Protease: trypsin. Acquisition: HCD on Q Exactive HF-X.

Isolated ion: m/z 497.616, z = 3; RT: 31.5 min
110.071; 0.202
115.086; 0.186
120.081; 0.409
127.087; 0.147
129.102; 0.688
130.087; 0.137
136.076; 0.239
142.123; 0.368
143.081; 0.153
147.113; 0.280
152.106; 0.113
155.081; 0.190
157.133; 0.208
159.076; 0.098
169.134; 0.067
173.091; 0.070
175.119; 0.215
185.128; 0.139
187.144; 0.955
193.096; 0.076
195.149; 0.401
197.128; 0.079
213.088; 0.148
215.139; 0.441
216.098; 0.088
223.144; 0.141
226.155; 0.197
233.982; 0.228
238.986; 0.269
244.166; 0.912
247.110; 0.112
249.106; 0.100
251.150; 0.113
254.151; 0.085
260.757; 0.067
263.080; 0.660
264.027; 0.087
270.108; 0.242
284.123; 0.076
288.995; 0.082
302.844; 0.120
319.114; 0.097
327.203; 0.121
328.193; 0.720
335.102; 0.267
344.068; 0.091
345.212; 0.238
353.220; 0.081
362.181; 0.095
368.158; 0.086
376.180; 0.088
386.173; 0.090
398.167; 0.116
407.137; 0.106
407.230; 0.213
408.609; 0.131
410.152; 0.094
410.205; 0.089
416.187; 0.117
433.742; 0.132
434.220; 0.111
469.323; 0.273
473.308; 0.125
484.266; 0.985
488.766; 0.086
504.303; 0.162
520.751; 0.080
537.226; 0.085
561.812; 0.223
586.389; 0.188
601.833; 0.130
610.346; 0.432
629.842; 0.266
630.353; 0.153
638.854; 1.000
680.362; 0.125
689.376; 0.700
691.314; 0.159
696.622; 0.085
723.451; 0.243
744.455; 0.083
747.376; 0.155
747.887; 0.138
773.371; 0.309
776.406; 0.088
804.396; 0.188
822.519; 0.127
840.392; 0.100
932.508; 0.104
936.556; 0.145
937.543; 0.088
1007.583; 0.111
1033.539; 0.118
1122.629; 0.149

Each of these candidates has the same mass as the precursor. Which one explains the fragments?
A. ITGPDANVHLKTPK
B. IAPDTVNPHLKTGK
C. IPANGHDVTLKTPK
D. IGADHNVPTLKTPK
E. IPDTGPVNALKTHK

Choice A, ITGPDANVHLKTPK.

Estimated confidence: 99%
Peak identities: 638.854 (y12^2+), 187.144 (a2), 244.166 (y2), 689.376 (y13^2+), 129.102 (y1-H2O), 215.139 (b2), 610.346 (y11^2+), 147.113 (y1), 629.842 (y12-H2O^2+), 723.451 (y6), 270.108 (int(GPD)), 345.212 (y3), 561.812 (y10^2+), 407.230 (y11^3+), 110.071 (imm. H), 226.155 (y2-H2O), 586.389 (y5), 504.303 (y9^2+), 1122.629 (y10), 936.556 (y8), 130.087 (y1-NH3), 601.833 (y11-NH3^2+), 822.519 (y7), 473.308 (y4), 680.362 (y13-H2O^2+), 327.203 (y3-H2O), 398.167 (int(PDAN)), 254.151 (b3-H2O), 353.220 (y6-H2O^2+), 197.128 (b2-H2O), 284.123 (int(PDA))